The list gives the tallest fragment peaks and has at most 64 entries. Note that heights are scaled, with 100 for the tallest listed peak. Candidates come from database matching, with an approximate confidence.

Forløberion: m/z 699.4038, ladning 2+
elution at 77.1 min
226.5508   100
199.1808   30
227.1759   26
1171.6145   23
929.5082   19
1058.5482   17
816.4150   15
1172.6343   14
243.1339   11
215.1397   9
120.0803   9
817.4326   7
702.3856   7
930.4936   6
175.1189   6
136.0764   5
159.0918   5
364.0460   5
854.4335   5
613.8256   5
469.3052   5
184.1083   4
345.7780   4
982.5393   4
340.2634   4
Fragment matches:
- y1, 175.12
- y6, 702.39
- y7, 816.42
- y8, 929.51
- y9, 1058.55
- y10, 1171.61
- b2, 227.18
- b3, 340.26
- b4, 469.31
- a2, 199.18
- int LE-CO, 215.14
- int LE, 243.13
Candidate: LILELNGEEVLR
Estimated probability: 99%
Alternative assignments: n/a
Mods: none | Chemical formula: C62H108N16O20 | Monoisotopic mass: 1396.7926 Da | Precursor mass error: +0.3 ppm | Intensity explained: 50% | Bond coverage: 6 of 11 | Observed mass: 1396.793 Da | Order taken from the database: G7-L11

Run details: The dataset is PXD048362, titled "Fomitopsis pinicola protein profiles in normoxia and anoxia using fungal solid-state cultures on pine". The sample analysed here came from Fomitopsis pinicola. Enzyme: trypsin. Measurements were performed with Orbitrap Exploris 480 as the instrument.